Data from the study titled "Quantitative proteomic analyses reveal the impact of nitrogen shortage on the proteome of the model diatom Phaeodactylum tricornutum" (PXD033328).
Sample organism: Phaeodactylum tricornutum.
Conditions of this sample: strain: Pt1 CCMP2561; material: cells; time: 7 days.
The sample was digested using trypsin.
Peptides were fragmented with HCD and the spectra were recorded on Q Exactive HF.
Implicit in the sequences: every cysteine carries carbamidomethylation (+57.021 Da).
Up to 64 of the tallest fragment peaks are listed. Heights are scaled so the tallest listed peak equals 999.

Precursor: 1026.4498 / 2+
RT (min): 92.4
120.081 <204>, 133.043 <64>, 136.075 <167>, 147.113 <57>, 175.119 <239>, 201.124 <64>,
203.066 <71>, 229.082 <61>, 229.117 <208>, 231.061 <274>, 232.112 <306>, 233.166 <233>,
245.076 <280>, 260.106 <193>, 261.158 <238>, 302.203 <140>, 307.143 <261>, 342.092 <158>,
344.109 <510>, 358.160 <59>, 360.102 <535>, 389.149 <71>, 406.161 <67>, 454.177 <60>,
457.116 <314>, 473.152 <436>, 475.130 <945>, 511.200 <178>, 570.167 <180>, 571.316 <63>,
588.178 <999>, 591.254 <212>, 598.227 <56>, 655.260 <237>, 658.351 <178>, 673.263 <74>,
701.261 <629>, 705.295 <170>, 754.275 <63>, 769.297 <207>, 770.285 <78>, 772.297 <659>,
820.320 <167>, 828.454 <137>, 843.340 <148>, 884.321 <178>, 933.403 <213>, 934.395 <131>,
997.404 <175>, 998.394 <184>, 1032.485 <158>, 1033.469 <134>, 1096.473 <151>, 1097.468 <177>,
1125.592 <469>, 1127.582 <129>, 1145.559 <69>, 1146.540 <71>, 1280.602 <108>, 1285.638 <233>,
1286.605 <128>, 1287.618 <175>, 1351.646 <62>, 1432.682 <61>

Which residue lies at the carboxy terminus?
K, that is, lysine.

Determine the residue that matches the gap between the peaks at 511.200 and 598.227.
It works out to 87.027, which fits serine (S) (residue mass 87.032).

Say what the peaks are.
{"147.113": "y(1)", "307.143": "y(2)", "454.177": "y(3)", "511.200": "y(4)", "598.227": "y(5)", "655.260": "y(6)", "769.297": "y(7)", "884.321": "y(8)", "997.404": "y(9)", "1096.473": "y(10)", "1280.602": "y(12)", "1351.646": "y(13)", "229.082": "b(2)", "344.109": "b(3)", "473.152": "b(4)", "588.178": "b(5)", "701.261": "b(6)", "772.297": "b(7)", "843.340": "b(8)", "591.254": "y(6)-CH4SO", "705.295": "y(7)-CH4SO", "820.320": "y(8)-CH4SO", "933.403": "y(9)-CH4SO", "1145.559": "y(11)-CH4SO", "570.167": "b(5)-H2O", "673.263": "a(6)", "342.092": "int. DDE-H2O", "358.160": "int. EDI", "360.102": "int. DDE", "475.130": "int. DDED", "133.043": "imm C(cam)", "1097.468": "y(10) 13C"}

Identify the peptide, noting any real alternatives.
(ac)-ADDEDIAALVIDNGSGM(ox)CK
Conf.: firm, 99%

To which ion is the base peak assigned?
m/z 588.178 is identified as b(5), representing the first 5 residues (ADDED), charge 1+.

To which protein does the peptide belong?
Actin (PTTT1_LOCUS22685, A0A8J9X3W5), residues 2 to 20.